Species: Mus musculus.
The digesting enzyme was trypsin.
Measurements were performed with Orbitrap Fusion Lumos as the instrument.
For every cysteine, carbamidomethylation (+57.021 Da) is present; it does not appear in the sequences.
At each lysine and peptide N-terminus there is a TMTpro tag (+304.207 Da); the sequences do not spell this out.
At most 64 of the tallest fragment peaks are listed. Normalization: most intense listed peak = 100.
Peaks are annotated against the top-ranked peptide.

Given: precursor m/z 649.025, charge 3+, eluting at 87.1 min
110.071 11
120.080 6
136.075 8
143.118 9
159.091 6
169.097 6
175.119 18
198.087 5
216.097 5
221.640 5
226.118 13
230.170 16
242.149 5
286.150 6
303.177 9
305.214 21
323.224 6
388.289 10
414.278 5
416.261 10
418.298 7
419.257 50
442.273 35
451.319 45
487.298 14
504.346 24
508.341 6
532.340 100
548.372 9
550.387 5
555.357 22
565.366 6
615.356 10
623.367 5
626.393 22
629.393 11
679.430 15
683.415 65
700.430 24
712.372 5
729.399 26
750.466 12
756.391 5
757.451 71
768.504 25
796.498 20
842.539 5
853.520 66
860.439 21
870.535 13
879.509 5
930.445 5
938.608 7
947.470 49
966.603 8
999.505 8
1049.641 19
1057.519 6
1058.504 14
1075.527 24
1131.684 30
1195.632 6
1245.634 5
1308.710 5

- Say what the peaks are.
  175.12: y1 +R
303.18: y2 +Q
416.26: y3 +L
487.30: y4 +A
615.36: y5 +Q
729.40: y6 +N
860.44: y7 +M
947.47: y8 +S
1075.53: y9 +Q
1245.63: y11 +GL
419.26: b1 +N
532.34: b2 +I
629.39: b3 +P
700.43: b4 +A
757.45: b5 +G
870.54: b6 +L
286.15: y2-NH3
712.37: y6-NH3
930.45: y8-NH3
1057.52: y9-H2O
1058.50: y9-NH3
504.35: a2
842.54: a6
169.10: PA internal
198.09: QS-H2O internal
216.10: QS internal
226.12: PAG internal
242.15: LQ internal
305.21: tag ion

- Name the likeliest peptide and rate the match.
  NIPAGLQSMNQALQR
How sure: 0.99
Further peaks fit a co-eluting peptide: HLAGLGLTEAIDK, charge 3, m/z 649.39; its peaks: y1 451.32, b2 555.36, b3 626.39, y3 679.43, b4 683.42, y4 750.47, b5 796.50, b6 853.52, y5 879.51, b7 966.60